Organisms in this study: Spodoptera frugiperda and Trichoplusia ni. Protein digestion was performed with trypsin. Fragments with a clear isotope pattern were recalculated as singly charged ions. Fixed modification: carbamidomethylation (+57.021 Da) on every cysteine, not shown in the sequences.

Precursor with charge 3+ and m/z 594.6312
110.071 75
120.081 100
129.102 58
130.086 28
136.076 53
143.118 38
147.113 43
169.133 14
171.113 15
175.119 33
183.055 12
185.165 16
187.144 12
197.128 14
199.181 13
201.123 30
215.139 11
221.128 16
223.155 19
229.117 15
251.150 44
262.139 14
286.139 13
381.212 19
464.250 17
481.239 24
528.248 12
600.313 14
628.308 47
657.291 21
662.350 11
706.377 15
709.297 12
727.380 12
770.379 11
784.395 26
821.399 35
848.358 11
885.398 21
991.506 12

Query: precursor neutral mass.
1780.872 Da, found by subtracting 1.00728 from the m/z and multiplying the difference by 3.

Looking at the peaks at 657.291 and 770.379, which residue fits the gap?
The residue mass of leucine or isoleucine (L/I) is 113.084, which matches the gap of 113.088.

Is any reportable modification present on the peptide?
Yes, list oxidation on M12.

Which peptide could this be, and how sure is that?
HLTEFVGLDLEM[+15.9949]SFK
Estimated probability: 0.99

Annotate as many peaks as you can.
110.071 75 [imm. H]
120.081 100 [imm. F]
129.102 58 [y1-H2O]
130.086 28 [y1-NH3]
136.076 53 [unassigned]
143.118 38 [internal GL-CO]
147.113 43 [y1]
169.133 14 [unassigned]
171.113 15 [internal GL]
175.119 33 [unassigned]
183.055 12 [unassigned]
185.165 16 [unassigned]
187.144 12 [internal LT-CO]
197.128 14 [internal LT-H2O]
199.181 13 [unassigned]
201.123 30 [internal LD-CO]
215.139 11 [internal LT]
221.128 16 [unassigned]
223.155 19 [a2]
229.117 15 [internal LD]
251.150 44 [b2]
262.139 14 [unassigned]
286.139 13 [internal GLD]
381.212 19 [y3]
464.250 17 [y4-CH4SO]
481.239 24 [b4]
528.248 12 [y4]
600.313 14 [a5]
628.308 47 [b5]
657.291 21 [y5]
662.350 11 [unassigned]
706.377 15 [y6-CH4SO]
709.297 12 [unassigned]
727.380 12 [b6]
770.379 11 [y6]
784.395 26 [b7]
821.399 35 [y7-CH4SO]
848.358 11 [unassigned]
885.398 21 [y7]
991.506 12 [y9-CH4SO]

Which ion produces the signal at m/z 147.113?
The identity of the m/z 147.113 peak is y1: the last residue (K), charge 1+.

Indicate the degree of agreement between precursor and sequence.
The expected m/z is 594.6308, making the error +0.7 ppm.

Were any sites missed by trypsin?
Missed cleavages: none.